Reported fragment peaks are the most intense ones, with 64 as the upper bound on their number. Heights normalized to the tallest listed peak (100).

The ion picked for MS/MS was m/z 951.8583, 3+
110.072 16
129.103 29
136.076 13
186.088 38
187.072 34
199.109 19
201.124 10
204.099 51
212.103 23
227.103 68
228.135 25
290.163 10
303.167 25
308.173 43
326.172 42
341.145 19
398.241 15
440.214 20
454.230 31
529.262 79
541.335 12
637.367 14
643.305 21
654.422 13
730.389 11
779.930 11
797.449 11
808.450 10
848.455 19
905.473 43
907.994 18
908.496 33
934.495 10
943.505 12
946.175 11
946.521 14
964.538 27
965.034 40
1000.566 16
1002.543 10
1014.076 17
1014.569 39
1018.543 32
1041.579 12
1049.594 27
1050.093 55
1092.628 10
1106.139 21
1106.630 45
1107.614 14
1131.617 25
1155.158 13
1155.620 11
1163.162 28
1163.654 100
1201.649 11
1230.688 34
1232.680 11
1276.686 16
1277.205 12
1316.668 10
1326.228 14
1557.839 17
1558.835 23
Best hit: GLHPSGLQDILVNNVKELVALNPEVQG 0.99
Modifications: none
Monoisotopic mass: 2852.5396 Da
Mass error: +4.7 ppm
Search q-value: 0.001
Protein match: Large ribosomal subunit protein eL32 (rpl32e, Q6LXD6)
Protein positions: 69-95
Organism: Methanococcus maripaludis
Precursor neutral mass: 2852.553 Da
Ion assignments: H immonium = 110.072; y2-H2O = 186.088; y2-NH3 = 187.072; y2 = 204.099; b3-H2O = 290.163; y3 = 303.167; b3 = 308.173; internal-PEV = 326.172; internal-NPE = 341.145; internal-VALN = 398.241; internal-NPEV = 440.214; internal-LNPE = 454.230; y5 = 529.262; y6 = 643.305; b17 2+ = 907.994; y9-H2O = 908.496; prec-NH3 3+ = 946.175; b18 2+ = 964.538; b18 2+ isotope = 965.034; b19 2+ = 1014.076; b19 2+ isotope = 1014.569; b10 = 1018.543; b20 2+ = 1049.594; b20 2+ isotope = 1050.093; b21 2+ = 1106.139; b11 = 1131.617; b22 2+ = 1163.162; b12 = 1230.688; b15 = 1557.839; b15 isotope = 1558.835

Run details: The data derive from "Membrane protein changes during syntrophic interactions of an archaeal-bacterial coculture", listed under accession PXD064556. Species in the dataset: Nitratidesulfovibrio vulgaris str. Hildenborough and Methanococcus maripaludis S2. Sample details: treatment: monoculture; material: whole cells; medium: CCMA medium, anaerobic, 37 °C; time: stationary phase. Digested with trypsin. The peptide ions were fragmented by HCD; the mass spectrometer was Orbitrap Exploris 480.